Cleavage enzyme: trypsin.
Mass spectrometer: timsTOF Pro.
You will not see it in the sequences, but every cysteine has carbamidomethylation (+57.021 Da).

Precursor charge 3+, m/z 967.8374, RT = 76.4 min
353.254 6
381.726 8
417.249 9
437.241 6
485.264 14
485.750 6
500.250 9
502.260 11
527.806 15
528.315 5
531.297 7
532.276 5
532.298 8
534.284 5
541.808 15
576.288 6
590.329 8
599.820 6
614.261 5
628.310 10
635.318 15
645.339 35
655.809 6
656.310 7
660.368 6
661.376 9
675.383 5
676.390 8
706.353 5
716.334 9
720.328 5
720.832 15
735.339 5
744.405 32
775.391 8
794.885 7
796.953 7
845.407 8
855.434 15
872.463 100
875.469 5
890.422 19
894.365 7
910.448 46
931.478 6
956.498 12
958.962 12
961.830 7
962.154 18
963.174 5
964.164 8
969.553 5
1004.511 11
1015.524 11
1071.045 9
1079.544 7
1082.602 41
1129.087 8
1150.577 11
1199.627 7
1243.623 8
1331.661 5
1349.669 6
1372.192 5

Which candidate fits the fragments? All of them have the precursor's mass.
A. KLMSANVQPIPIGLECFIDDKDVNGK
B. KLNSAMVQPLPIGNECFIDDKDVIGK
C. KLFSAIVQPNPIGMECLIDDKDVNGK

The peptide is KLMSANVQPIPIGLECFIDDKDVNGK (A).

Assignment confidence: 0.99
Identified fragments:
- y(4), 417.249
- b(9)^2+, 485.264
- y(9)^2+, 502.260
- b(5), 531.297
- y(5), 532.276
- b(10)^2+, 541.808
- b(11)^2+, 590.329
- b(6)-NH3, 628.310
- b(6), 645.339
- y(11)^2+, 655.809
- y(11)^2+ 13C, 656.310
- y(6), 660.368
- b(13)^2+, 675.383
- y(12)^2+, 720.328
- b(7), 744.405
- y(7), 775.391
- b(8)-NH3, 855.434
- b(8), 872.463
- y(8), 890.422
- y(16)^2+, 910.448
- prec-H2O^3+, 961.830
- prec-NH3^3+, 962.154
- y(18)^2+, 1015.524
- y(19)-NH3^2+, 1071.045
- y(19)^2+, 1079.544
- b(10), 1082.602
- y(20)^2+, 1129.087
- y(10), 1150.577
- b(24)^2+, 1349.669